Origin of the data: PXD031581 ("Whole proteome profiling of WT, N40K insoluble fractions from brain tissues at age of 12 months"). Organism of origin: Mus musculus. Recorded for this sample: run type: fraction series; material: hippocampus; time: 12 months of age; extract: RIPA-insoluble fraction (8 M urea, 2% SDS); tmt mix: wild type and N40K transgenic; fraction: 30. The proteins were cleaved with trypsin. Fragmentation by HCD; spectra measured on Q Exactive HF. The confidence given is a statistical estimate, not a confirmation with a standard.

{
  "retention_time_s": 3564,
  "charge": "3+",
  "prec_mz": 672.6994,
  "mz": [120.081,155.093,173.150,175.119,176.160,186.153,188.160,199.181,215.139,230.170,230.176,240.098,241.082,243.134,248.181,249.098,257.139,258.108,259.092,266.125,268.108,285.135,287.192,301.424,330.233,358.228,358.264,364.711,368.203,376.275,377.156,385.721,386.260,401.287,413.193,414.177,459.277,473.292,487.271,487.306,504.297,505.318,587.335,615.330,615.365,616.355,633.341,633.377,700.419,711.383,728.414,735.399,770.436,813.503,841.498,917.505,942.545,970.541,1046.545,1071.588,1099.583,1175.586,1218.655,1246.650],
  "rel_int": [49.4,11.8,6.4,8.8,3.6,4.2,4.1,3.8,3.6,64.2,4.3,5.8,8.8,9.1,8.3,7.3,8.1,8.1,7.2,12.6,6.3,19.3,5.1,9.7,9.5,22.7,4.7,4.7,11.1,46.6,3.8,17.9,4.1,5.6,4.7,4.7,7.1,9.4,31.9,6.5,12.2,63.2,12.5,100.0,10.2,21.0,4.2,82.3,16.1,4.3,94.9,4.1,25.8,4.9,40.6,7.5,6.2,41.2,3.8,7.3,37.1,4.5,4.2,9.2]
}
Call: [TMT6plex]-QEQLLEEFHQEK[TMT6plex] 99%
Chemical formula: C84[13C]8H144N20[15N]2O28
Monoisotopic mass: 2015.0730 Da
Precursor mass error: +1.7 ppm
Matched intensity: 87%
Cleavages seen: 11 of 11
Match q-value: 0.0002
Species: Mus musculus
Measured neutral mass: 2015.076 Da
Fragment assignments:
mz,ion
120.081,imm F
215.139,internal-LE-CO
230.170,whole tag
240.098,internal-EQ-H2O
241.082,internal-EE-H2O
243.134,internal-LE
257.139,internal-FH-CO
258.108,internal-EQ
259.092,internal-EE
266.125,internal-HQ
285.135,internal-FH
330.233,a(1)
358.228,b(1)
358.264,y(1)-H2O
376.275,y(1)
385.721,y(4)^2+
413.193,internal-FHQ
414.177,internal-EFH
459.277,a(2)
487.271,b(2)
487.306,y(2)-H2O
505.318,y(2)
587.335,a(3)
615.330,b(3)
615.365,y(3)-H2O
616.355,y(3)-NH3
633.377,y(3)
700.419,a(4)
711.383,b(4)-NH3
728.414,b(4)
770.436,y(4)
813.503,a(5)
841.498,b(5)
917.505,y(5)
942.545,a(6)
970.541,b(6)
1046.545,y(6)
1071.588,a(7)
1099.583,b(7)
1175.586,y(7)
1218.655,a(8)
1246.650,b(8)